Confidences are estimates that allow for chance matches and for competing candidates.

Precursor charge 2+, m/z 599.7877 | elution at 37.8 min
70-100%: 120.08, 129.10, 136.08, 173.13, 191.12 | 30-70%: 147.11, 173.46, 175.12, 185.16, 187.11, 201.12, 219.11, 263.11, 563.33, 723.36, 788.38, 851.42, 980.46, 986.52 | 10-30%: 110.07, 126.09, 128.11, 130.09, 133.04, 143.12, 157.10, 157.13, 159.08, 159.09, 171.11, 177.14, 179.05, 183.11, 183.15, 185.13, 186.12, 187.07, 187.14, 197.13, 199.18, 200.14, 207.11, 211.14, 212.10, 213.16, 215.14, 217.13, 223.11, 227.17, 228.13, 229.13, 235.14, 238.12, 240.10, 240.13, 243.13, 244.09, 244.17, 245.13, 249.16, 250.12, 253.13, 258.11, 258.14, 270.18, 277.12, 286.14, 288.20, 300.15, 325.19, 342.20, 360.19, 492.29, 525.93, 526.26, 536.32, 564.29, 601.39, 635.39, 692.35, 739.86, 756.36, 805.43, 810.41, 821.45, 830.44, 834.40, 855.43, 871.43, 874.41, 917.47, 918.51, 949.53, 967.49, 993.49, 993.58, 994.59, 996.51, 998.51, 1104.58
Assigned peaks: 175.12 y1 +R, 288.20 y2 +L, 492.29 y4 +GF, 563.33 y5 +A, 723.36 y6 +C(cam), 851.42 y7 +Q, 980.46 y8 +E, 219.11 b2 +AF, 834.40 y7-NH3, 191.12 a2, 120.08 Imm-F, 133.04 Imm-C(cam)
Best hit: AFEQC(cam)AGFLR (prob. 99%)
Mods: carbamidomethylation on C5; Elemental formula: C53H79N15O15S; Calculated mass: 1197.5601 Da; Precursor error: +0.6 ppm; Explained intensity: 21%; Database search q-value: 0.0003; Precursor neutral mass: 1197.561 Da; Order not shown by the fragments: A1-F2, G7-F8

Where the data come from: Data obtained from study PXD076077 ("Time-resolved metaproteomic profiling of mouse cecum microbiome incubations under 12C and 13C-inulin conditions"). The digesting enzyme was trypsin. Note that the data were acquired on Orbitrap Fusion with HCD fragmentation.